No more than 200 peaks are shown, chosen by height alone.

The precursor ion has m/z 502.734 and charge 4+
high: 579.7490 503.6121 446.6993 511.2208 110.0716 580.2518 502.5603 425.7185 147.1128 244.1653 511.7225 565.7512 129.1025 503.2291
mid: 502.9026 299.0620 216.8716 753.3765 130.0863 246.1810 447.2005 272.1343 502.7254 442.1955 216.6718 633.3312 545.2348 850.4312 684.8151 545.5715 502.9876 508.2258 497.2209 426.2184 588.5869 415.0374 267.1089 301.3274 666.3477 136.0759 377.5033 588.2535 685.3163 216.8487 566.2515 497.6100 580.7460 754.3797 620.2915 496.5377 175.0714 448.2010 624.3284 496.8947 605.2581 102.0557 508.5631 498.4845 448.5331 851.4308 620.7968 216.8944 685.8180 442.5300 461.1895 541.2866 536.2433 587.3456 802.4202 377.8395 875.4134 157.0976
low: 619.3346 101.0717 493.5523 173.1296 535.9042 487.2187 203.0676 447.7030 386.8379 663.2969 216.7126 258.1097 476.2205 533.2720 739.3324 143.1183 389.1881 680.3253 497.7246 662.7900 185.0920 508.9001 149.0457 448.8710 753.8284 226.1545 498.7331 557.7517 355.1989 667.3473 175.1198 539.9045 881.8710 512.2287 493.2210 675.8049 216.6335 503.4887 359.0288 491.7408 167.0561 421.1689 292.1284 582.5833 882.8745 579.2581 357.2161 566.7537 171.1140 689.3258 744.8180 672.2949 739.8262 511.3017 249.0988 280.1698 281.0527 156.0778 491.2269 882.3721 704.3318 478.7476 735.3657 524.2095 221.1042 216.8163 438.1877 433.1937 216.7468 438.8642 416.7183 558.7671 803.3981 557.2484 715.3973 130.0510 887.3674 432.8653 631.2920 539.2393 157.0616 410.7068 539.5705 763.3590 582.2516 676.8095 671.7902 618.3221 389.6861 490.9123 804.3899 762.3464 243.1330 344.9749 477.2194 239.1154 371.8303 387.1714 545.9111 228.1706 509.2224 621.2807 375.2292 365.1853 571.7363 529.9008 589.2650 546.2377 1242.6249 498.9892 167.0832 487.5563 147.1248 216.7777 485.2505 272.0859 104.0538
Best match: RN(deam)GRYEDEHPSYQEVK
Est. probability: 0.98
Calculated mass: 2006.9082 Da
Bond coverage: 12 of 15
Precursor neutral mass: 2006.907 Da
Annotated peaks: 579.7490 b9++, 446.6993 b7++, 511.2208 b8++, 110.0716 imm. H, 580.2518 b9++ M+1, 425.7185 y7++, 147.1128 y1, 511.7225 b8++ M+1, 129.1025 y1-H2O, 753.3765 y6, 130.0863 y1-NH3, 246.1810 y2, 447.2005 b7++ M+1, 272.1343 b2, 545.2348 b13+++, 850.4312 y7, 545.5715 b13+++ M+1, 426.2184 y7++ M+1, 588.5869 b14+++ M+1, 267.1089 int. EH, 666.3477 y5, 136.0759 imm. Y, 588.2535 b14+++, 754.3797 y6 M+1, 605.2581 int. PSYQE, 102.0557 imm. E, 851.4308 y7 M+1, 157.0976 int. PS-CO, 101.0717 imm. Q, 447.7030 b7++ M+2, 386.8379 b9+++, 663.2969 b11-H2O++ M+1, 258.1097 int. QE, 389.1881 b6++, 662.7900 b11-H2O++, 185.0920 int. PS, 753.8284 y12-NH3++, 667.3473 y5 M+1, 881.8710 b14++, 512.2287 b8++ M+2, 421.1689 int. YQE, 292.1284 int. YQ, 882.8745 b14++ M+2, 357.2161 y3-H2O, 672.2949 y11-NH3++, 249.0988 int. EH-H2O, 156.0778 b3-H2O++, 882.3721 b14++ M+1, 735.3657 y6-H2O, 438.1877 b7-NH3++, 416.7183 y7-H2O++, 558.7671 y9++, 631.2920 b5-NH3, 671.7902 b11++, 389.6861 b6++ M+1, 243.1330 b4++, 239.1154 int. EH-CO, 387.1714 b9+++ M+1, 545.9111 b13+++ M+2, 228.1706 y2-H2O, 621.2807 b15+++, 167.0832 int. PS-H2O, 216.7777 b5+++

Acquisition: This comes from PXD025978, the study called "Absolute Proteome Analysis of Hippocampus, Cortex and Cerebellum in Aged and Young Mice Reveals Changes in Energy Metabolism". Organism(s): Mus musculus. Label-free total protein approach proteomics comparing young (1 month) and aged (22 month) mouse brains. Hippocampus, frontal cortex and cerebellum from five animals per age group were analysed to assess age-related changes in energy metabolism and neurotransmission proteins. The sample: strain: C57BL/10J; extract: SDS lysate, MED FASP LysC and trypsin digest. Digestion protease: trypsin. Acquired on Q Exactive HF with HCD.